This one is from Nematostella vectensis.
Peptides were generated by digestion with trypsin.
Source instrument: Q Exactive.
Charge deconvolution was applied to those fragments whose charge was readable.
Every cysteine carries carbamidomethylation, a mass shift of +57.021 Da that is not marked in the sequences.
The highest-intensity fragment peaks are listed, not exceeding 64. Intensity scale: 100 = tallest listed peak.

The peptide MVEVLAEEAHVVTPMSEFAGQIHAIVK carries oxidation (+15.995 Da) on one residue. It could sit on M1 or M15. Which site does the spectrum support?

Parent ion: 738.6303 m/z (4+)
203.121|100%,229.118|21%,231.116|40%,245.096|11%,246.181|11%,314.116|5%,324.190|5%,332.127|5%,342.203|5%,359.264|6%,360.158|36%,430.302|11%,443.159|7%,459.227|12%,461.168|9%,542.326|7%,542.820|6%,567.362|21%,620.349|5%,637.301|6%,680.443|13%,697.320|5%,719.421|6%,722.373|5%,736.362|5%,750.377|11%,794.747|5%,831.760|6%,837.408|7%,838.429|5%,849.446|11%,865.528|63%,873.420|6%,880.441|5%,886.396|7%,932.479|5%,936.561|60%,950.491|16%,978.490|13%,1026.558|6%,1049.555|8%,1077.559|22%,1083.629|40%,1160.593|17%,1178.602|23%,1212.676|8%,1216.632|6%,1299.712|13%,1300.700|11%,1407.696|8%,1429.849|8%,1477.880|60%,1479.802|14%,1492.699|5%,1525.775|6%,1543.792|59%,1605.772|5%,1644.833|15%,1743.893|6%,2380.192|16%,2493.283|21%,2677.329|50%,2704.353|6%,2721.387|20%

Position of the modification: M15. Written out: MVEVLAEEAHVVTPM[Oxidation]SEFAGQIHAIVK. The fragment evidence, b2 at 231.116, b3 at 360.158 and y14 at 1543.792, agrees with M15 but not with M1.

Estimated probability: 0.95
Annotated peaks:
246.18	y2
359.26	y3
430.30	y4
567.36	y5
680.44	y6
865.53	y8
936.56	y9
1083.63	y10
1212.68	y11
1299.71	y12
1543.79	y14
1644.83	y15
1743.89	y16
2380.19	y22
2493.28	y23
831.76	y23 3+
2721.39	y25
231.12	b2
360.16	b3
459.23	b4
1479.80	y14-CH4SO
1525.78	y14-H2O
2704.35	y25-NH3
203.12	a2
229.12	internal VE
245.10	internal PM[Oxidation]
314.12	internal PM[Oxidation]S-H2O
324.19	internal EVL-H2O
332.13	internal PM[Oxidation]S
342.20	internal EVL
461.17	internal PM[Oxidation]SE